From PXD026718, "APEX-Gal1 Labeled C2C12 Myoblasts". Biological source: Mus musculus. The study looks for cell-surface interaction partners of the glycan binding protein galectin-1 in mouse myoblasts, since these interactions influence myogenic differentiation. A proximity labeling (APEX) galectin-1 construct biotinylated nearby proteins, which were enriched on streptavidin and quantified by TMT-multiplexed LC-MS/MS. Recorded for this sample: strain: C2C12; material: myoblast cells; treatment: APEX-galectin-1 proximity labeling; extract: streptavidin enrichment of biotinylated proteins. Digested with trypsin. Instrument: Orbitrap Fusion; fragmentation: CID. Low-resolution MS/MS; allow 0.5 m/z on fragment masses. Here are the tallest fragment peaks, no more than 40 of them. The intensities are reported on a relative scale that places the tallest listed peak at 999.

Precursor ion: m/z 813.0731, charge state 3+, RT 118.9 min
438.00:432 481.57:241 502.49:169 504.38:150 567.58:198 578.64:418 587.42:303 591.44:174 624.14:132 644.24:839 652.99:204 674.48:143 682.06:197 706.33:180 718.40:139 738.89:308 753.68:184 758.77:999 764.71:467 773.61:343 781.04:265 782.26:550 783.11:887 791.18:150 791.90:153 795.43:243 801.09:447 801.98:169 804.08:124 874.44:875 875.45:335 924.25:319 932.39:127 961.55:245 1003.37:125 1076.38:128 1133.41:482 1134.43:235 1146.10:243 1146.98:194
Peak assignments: 481.57 (y7^2), 502.49 (b9^2), 504.38 (y2), 567.58 (y9^2), 587.42 (b11-18^2), 591.44 (y3), 624.14 (y10^2), 652.99 (b12^2), 674.48 (y11^2), 706.33 (y4), 738.89 (b14^2), 753.68 (y13^2), 764.71 (b20^3), 782.26 (b15^2), 874.44 (y6), 875.45 (y6 13C), 924.25 (b18^2), 932.39 (b8), 961.55 (y7), 1003.37 (b9), 1076.38 (y8), 1133.41 (y9), 1134.43 (y9 13C), 1146.10 (b20^2)
Peptide call: DRPSFSEIASTLGDSPADSK(+229.16)Q
Estimated probability: 99%
PTMs: a TMT 6/10/11-plex tag on K20
Theoretical neutral mass: 2436.1972 Da
Error: +0.1 ppm
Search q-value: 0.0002
Protein match: Inactive tyrosine-protein kinase 7 (Ptk7, Q8BKG3)
Position in protein: 1042-1062
Organism: Mus musculus
Precursor neutral mass: 2436.197 Da